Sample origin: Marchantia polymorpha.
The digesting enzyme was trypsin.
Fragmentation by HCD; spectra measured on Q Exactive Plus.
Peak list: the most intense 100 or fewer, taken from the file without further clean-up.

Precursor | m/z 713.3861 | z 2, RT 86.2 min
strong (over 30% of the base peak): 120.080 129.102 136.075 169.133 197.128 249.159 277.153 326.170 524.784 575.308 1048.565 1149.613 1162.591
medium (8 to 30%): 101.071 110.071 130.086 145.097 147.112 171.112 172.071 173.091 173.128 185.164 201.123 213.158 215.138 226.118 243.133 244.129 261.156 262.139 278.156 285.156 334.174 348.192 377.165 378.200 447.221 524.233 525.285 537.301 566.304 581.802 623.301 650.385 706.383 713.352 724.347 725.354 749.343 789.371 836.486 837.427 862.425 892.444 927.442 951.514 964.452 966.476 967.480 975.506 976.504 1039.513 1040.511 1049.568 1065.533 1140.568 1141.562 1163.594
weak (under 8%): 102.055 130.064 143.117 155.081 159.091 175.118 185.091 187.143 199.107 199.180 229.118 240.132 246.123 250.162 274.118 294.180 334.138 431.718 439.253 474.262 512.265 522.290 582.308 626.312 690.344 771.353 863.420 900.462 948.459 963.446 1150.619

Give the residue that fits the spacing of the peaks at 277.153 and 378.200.
The residue matching the gap of 101.047 is threonine (T), residue mass 101.048.

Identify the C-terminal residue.
That is lysine (K).

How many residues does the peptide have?
Number of residues: 12.

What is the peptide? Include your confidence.
YLTPDSVINYIK
Estimated confidence: near certain, 99%
Not ruled out: none

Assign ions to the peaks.
129.102 = y1-H2O; 130.086 = y1-NH3; 136.075 = Imm-Y; 147.112 = y1; 249.159 = a2; 250.162 = a2 iso1; 277.153 = b2; 278.156 = b2 iso1; 378.200 = b3; 524.784 = y9(2+); 525.285 = y9(2+) iso1; 537.301 = y4; 566.304 = y10-H2O(2+); 575.308 = y10(2+); 626.312 = internal PDSVIN; 650.385 = y5; 836.486 = y7; 951.514 = y8; 1048.565 = y9; 1049.568 = y9 iso1; 1149.613 = y10; 1150.619 = y10 iso1

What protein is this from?
Nicotinamide/nicotinic acid mononucleotide adenylyltransferase 3 (Mp_4g10240, A0AAF6B8E0), residues 685 to 696.

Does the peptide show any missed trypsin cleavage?
It has none.

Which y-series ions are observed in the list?
y1, y4, y5, y7, y8, y9 and y10.